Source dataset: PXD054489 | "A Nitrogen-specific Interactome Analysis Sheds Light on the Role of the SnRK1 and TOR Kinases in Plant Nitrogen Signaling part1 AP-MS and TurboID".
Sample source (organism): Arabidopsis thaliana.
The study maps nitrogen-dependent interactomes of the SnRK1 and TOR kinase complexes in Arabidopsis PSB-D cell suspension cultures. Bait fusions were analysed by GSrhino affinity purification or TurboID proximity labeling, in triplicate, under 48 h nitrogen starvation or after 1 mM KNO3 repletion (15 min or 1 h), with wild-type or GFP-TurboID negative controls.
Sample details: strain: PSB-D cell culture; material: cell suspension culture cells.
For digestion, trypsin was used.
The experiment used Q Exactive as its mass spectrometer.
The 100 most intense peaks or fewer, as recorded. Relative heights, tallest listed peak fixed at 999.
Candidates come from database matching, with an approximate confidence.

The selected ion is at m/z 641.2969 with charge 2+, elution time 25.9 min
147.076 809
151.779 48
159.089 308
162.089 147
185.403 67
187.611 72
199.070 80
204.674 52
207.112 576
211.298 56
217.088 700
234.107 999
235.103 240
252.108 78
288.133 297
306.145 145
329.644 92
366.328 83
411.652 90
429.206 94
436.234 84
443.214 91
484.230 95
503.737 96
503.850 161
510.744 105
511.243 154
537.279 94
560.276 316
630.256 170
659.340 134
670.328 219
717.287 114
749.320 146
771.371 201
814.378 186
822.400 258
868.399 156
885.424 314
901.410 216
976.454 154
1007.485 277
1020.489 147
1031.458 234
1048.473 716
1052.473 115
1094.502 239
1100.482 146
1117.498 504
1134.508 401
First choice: FSALNHTNYSQ, 99%
Modifications: none
Elemental formula: C56H80N16O19
Precursor error: +0.5 ppm
Explained intensity: 57%
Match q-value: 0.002
Measured neutral mass: 1280.579 Da
Peak identities:
y2 234.107
y1 147.076
b9 1048.473
a2 207.112
b10-H2O 1117.498
y10 1134.508
b8 885.424
b3-H2O 288.133
b2 235.103
b9-NH3 1031.458
b6 670.328
b7 771.371
b8-NH3 868.399
y8 976.454
a9 1020.489
y6 749.320
b3 306.145
b8^2 443.214
int. NH 252.108